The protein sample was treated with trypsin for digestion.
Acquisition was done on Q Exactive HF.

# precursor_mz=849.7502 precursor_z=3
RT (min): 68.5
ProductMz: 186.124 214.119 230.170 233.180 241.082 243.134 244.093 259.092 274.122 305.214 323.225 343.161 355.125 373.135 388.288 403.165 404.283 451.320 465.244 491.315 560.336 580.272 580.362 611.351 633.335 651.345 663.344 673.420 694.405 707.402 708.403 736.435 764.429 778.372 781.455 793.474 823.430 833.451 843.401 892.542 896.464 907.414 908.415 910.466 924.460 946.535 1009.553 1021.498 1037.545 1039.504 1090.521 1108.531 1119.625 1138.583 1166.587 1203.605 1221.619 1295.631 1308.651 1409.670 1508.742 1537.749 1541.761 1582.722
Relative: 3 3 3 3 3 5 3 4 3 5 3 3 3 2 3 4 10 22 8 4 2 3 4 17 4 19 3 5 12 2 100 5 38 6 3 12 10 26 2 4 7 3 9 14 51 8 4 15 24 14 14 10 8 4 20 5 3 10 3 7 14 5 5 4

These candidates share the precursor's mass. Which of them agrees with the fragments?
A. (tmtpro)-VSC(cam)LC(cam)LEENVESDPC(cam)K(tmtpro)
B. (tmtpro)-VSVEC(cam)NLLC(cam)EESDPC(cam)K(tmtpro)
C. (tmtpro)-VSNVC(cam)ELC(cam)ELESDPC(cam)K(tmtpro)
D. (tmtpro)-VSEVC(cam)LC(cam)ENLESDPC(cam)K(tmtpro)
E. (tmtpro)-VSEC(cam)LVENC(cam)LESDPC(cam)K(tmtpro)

Selected: A, (tmtpro)-VSC(cam)LC(cam)LEENVESDPC(cam)K(tmtpro). Ion types: b and y; matched: 17 for A, 9 for B, 9 for C, 10 for D and 10 for E.

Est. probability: 99%
Assignments: 186.124 [int. NV-CO], 214.119 [int. NV], 241.082 [int. EE-H2O], 243.134 [int. LE], 244.093 [int. EN], 259.092 [int. EE], 274.122 [int. C(cam)L], 305.214 [intact tag], 343.161 [int. ENV], 355.125 [int. EEN-H2O], 373.135 [int. EEN], 403.165 [int. C(cam)LE], 404.283 [b_1], 451.320 [y_1], 491.315 [b_2], 611.351 [y_2], 633.335 [b_3-H2O], 651.345 [b_3], 708.403 [y_3], 736.435 [a_4], 764.429 [b_4], 823.430 [y_4], 896.464 [a_5], 910.466 [y_5], 924.460 [b_5], 1009.553 [a_6], 1021.498 [y_6-H2O], 1037.545 [b_6], 1039.504 [y_6], 1138.583 [y_7], 1166.587 [b_7], 1295.631 [b_8], 1409.670 [b_9], 1508.742 [b_10]
Probable second peptide in the scan: (tmtpro)-C(cam)PTDELSLSNC(cam)AVVNEK(tmtpro) (3+, m/z 848.77): 580.362 [y_2], 663.344 [b_3], 694.405 [y_3], 778.372 [b_4], 793.474 [y_4], 892.542 [y_5], 907.414 [b_5]